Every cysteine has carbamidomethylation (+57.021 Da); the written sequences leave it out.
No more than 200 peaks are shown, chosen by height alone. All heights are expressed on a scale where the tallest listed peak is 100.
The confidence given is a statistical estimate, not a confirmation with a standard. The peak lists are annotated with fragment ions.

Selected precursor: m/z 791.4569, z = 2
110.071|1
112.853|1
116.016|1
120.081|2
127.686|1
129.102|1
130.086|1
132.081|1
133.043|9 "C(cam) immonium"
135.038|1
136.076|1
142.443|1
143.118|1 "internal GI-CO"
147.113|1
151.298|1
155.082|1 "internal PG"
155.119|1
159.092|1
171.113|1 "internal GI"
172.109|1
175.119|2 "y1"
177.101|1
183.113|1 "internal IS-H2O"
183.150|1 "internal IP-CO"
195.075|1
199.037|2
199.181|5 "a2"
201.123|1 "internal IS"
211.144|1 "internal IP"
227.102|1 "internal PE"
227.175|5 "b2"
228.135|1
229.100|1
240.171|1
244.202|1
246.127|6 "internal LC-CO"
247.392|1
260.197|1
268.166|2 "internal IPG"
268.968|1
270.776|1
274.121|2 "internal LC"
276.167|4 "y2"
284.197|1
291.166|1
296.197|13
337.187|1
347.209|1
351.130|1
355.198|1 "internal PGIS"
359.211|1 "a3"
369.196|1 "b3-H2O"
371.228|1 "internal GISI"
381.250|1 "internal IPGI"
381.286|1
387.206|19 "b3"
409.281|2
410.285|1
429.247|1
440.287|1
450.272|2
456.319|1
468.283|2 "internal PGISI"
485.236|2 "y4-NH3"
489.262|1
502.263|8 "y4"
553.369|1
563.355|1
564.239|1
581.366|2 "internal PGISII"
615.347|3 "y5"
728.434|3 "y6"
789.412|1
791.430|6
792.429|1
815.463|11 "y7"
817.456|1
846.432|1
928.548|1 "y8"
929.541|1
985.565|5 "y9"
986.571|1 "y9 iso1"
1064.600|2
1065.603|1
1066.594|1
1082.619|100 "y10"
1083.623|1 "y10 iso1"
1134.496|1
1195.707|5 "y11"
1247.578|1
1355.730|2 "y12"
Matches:
1. LLCIPGISIIPETR (0.99)
Formula: C71H124N18O20S; Precursor error: +2.1 ppm; Matched intensity: 81%; Bonds covered: 11 of 13; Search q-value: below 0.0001; Protein: Aminotransferase, class V (FUT82_01050, A0A0B7GYU1); Protein positions: 275-288; Residues whose order the peaks leave open: P11-E12

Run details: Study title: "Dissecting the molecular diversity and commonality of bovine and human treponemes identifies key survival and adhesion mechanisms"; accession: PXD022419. Peptides were produced with trypsin as the protease. MS instrument: Q Exactive.